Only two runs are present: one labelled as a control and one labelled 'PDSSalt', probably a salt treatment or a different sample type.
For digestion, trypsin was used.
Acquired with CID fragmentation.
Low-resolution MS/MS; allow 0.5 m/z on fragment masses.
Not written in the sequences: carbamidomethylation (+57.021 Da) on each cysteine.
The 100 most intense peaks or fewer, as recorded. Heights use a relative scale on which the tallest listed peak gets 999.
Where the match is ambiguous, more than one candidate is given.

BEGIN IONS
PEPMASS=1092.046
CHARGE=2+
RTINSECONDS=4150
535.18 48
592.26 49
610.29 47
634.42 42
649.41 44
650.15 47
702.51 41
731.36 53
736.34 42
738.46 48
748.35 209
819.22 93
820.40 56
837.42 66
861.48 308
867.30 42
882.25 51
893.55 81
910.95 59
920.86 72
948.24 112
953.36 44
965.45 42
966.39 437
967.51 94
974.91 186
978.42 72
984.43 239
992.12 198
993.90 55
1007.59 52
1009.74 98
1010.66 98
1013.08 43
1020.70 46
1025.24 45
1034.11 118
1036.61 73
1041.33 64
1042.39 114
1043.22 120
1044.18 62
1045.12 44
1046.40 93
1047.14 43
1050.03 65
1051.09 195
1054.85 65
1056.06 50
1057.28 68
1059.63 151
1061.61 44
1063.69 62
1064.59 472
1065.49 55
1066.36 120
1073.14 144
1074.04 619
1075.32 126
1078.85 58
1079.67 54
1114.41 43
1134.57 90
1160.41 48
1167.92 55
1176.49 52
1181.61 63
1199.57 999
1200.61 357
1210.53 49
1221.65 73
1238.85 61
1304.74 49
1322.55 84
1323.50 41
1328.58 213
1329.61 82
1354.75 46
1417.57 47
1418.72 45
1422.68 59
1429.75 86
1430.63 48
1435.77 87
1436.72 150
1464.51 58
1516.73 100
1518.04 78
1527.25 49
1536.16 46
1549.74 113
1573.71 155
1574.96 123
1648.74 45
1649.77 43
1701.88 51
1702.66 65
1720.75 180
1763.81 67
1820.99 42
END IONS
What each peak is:
| m/z | ion |
|---|---|
| 535.18 | y5 |
| 592.26 | b5-H2O |
| 610.29 | b5 |
| 649.41 | b6-H2O |
| 731.36 | y7-NH3 |
| 736.34 | b7-H2O |
| 748.35 | y7 |
| 837.42 | b8-H2O |
| 861.48 | y8 |
| 966.39 | b9-H2O |
| 967.51 | b9-H2O iso1 |
| 984.43 | b9 |
| 992.12 | y18++ |
| 1199.57 | y11 |
| 1200.61 | y11 iso1 |
| 1322.55 | b12 |
| 1323.50 | b12 iso1 |
| 1328.58 | y12 |
| 1329.61 | y12 iso1 |
| 1429.75 | y13 |
| 1430.63 | y13 iso1 |
| 1435.77 | b13 |
| 1516.73 | y14 |
| 1549.74 | b14 |
| 1573.71 | y15 |
| 1648.74 | b15 |
| 1649.77 | b15 iso1 |
| 1720.75 | y16 |
| 1763.81 | b16 |
| 1820.99 | b17 |
Top hit: TVYVFGSTEPQLLNVDGESK [0.98]
PTMs: none; Share of listed intensity explained: 43%; Cleavages seen: 13 of 19; Precursor neutral mass: 2182.077 Da